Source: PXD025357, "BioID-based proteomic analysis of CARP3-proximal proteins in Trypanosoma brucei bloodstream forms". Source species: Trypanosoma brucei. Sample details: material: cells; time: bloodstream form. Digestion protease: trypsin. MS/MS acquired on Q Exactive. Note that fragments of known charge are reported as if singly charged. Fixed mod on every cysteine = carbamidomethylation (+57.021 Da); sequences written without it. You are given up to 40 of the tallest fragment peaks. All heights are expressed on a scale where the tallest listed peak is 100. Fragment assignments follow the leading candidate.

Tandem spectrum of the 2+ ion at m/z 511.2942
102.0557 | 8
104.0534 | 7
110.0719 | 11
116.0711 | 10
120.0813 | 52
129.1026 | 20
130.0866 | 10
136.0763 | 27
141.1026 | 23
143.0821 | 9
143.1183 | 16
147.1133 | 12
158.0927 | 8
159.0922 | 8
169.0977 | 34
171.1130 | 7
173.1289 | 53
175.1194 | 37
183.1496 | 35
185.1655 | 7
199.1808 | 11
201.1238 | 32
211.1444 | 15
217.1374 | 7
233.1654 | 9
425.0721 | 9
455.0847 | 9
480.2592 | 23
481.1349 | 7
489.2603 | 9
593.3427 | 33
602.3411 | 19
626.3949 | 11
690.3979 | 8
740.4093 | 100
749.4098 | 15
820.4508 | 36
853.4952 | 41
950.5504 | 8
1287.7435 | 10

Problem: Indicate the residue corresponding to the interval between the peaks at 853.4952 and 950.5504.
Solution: For a gap of 97.0552, the match is proline (P), with residue mass 97.0528.

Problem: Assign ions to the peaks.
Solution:
m/z 120.0813: imm F
m/z 141.1026: a2
m/z 158.0927: y1-17
m/z 169.0977: b2
m/z 173.1289: internal LS-28
m/z 175.1194: y1
m/z 183.1496: internal PI-28
m/z 201.1238: internal LS
m/z 211.1444: internal PI
m/z 480.2592: y4
m/z 593.3427: y5
m/z 740.4093: y6
m/z 853.4952: y7
m/z 950.5504: y8

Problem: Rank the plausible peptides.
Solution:
1. APIFLSFAR | 99%

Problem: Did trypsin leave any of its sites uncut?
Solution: None.

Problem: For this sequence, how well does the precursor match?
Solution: Against the calculated m/z of 511.2951, the error is -1.8 ppm.

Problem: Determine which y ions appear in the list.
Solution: y1, y4, y5, y6, y7 and y8.